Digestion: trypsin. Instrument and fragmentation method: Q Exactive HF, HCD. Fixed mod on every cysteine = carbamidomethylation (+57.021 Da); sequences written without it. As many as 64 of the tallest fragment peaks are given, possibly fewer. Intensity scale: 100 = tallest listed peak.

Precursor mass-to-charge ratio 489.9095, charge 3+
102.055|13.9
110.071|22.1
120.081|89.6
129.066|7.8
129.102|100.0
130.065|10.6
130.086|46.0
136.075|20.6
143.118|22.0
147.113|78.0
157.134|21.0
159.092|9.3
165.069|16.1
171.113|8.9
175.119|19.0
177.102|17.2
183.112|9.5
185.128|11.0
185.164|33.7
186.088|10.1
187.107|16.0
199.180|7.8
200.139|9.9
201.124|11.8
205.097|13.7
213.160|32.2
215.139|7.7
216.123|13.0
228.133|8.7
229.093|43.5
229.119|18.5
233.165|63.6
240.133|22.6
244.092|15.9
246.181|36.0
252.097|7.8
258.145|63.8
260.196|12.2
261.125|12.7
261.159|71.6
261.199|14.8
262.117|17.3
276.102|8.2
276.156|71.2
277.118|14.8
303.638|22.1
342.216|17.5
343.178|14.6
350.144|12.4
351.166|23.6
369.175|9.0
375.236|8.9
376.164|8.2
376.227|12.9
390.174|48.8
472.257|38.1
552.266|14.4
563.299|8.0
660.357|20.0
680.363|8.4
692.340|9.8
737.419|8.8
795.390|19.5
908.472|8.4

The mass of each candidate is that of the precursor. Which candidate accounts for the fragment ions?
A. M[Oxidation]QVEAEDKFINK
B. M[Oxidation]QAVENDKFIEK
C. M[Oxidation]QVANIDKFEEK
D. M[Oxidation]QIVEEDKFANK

Result: C, M[Oxidation]QVANIDKFEEK. The b and y ion matches total 3 for A, 3 for B, 7 for C and 4 for D.

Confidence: high
Ion assignments:
* 129.102 = y1-H2O
* 120.081 = Imm-F
* 147.113 = y1
* 276.156 = y2
* 258.145 = y2-H2O
* 130.086 = y1-NH3
* 795.390 = y6
* 552.266 = y4
* 102.055 = Imm-E
* 680.363 = y5
* 908.472 = y7
* 276.102 = b2